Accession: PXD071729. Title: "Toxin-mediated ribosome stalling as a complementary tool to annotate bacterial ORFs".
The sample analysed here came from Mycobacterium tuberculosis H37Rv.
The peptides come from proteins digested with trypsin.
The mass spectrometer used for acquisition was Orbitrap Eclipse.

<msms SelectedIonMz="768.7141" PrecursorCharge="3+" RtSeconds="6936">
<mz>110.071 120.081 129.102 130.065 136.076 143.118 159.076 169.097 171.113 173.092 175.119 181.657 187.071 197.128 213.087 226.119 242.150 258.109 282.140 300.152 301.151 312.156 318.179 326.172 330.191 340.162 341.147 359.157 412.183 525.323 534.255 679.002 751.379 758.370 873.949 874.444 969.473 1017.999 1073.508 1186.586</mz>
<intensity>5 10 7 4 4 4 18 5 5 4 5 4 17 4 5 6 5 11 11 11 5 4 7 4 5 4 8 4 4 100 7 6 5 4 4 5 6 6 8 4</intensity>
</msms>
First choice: DAATAQTLQAFLHW[Dioxidation]AITDGNK
How sure: 0.35
Neutral mass: 2303.120 Da
Assigned peaks: 318.179 y3; 534.255 y5; 1073.508 y9; 1186.586 y10; 873.949 y15²⁺; 187.071 b2; 258.109 b3; 359.157 b4; 129.102 y1-H2O; 301.151 y3-NH3; 758.370 y13-NH3²⁺; 341.147 b4-H2O; 412.183 b5-H2O; 159.076 a2; 110.071 imm H; 120.081 imm F; 874.444 y15²⁺ isotope